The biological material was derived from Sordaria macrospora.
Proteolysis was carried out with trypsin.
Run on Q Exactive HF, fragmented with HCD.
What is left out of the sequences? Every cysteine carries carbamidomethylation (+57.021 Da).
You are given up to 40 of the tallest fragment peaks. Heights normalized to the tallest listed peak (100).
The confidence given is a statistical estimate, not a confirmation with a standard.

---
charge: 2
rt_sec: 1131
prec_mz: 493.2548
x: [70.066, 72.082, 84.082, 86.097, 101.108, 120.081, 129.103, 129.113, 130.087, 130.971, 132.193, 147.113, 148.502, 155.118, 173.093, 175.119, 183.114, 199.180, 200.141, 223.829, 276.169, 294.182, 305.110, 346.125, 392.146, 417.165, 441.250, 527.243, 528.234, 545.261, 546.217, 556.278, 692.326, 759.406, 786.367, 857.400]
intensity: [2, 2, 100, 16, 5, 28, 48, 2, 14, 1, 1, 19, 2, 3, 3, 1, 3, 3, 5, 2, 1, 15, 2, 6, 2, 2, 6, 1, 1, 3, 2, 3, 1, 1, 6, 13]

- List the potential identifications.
  KATEDFFK
Conf.: 0.99

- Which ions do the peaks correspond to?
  {"immonium K-NH3": 84.082, "a1": 101.108, "immonium F": 120.081, "y1-H2O": 129.103, "y1-NH3": 130.087, "y1": 147.113, "b2-NH3": 183.114, "b2": 200.141, "y2-H2O": 276.169, "y2": 294.182, "internal TED": 346.125, "internal EDF": 392.146, "internal ATED": 417.165, "y3": 441.250, "b5-H2O": 527.243, "b5-NH3": 528.234, "b5": 545.261, "y4": 556.278, "b6": 692.326, "y6": 786.367, "y7": 857.400}

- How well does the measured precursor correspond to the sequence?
  That is an error of +3.4 ppm, since the calculated m/z is 493.2531.

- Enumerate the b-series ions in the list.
  b2, b5 and b6.